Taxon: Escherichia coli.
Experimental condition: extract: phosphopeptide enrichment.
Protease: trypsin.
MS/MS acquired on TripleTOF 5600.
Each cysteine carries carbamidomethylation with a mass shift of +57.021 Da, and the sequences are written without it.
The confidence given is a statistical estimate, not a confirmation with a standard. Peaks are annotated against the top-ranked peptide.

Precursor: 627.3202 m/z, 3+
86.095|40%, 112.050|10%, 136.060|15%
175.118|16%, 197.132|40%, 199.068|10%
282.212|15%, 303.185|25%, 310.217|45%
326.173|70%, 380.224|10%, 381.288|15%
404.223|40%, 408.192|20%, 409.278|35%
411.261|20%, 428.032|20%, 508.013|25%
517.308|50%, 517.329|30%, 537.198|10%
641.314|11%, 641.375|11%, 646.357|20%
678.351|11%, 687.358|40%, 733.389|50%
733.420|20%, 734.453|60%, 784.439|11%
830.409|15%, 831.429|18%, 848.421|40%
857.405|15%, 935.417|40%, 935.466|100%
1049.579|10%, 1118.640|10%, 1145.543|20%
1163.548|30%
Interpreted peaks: 86.095 [L/I immonium] | 175.118 [y1] | 197.132 [b2-H3PO4] | 303.185 [y2] | 310.217 [b3-H3PO4] | 326.173 [internal PID] | 404.223 [y3] | 408.192 [b3] | 409.278 [b4-H3PO4] | 517.308 [y4] | 641.314 [internal PIDISD] | 646.357 [y5] | 678.351 [y12-H2O^2] | 687.358 [y12^2] | 733.389 [y6] | 734.453 [b7-H3PO4] | 784.439 [y14-H2O^2] | 830.409 [y7-H2O] | 848.421 [y7] | 935.466 [y8] | 1049.579 [b10-H3PO4] | 1145.543 [y10-H2O] | 1163.548 [y10]
Candidates:
- T[+79.9663]ILVPIDISDSELTQR (confidence 0.99)
Formula: C78H135N20O31P | Share of listed intensity explained: 73% | Bonds covered: 11 of 15 | Protein: Universal stress protein F (uspF, P0A4P7) | Residues: 4-19 | Protein's organism: Escherichia coli